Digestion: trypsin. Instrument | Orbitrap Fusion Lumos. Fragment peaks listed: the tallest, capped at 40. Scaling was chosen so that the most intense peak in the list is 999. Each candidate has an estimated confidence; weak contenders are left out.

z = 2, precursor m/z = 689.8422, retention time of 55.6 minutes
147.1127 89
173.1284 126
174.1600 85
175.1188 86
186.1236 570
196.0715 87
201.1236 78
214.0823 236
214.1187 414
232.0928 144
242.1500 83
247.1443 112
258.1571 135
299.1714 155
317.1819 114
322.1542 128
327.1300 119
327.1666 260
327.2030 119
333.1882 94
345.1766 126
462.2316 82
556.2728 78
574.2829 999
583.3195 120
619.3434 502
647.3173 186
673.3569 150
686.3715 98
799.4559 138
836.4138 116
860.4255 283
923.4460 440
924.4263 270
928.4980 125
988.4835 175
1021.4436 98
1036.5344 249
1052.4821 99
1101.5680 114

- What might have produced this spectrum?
  NVLQGGYPLDM[+15.9949]R [near certain]

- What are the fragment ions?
  y10-H2O++ at 574.2829; a2+ at 186.1236; b2+ at 214.1187; y8-CH4SO+ at 860.4255; y8+ at 924.4263; y5+ at 647.3173; y9-CH4SO+ at 988.4835; internal LQG at 299.1714; y2-CH4SO+ at 258.1571; y2+ at 322.1542; y5-CH4SO+ at 583.3195; b3+ at 327.2030; y10-CH4SO+ at 1101.5680; y9+ at 1052.4821; y1+ at 175.1188

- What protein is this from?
  Sulfate adenylyltransferase (AS, O76156), residues 265 to 276.

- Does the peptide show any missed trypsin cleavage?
  Missed sites: 0.

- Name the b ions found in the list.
  b2 and b3.

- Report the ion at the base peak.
  Ion y10-H2O++ is the peak at m/z 574.2829: the last 10 residues (LQGGYPLDMR), charge 2+ after loss of water.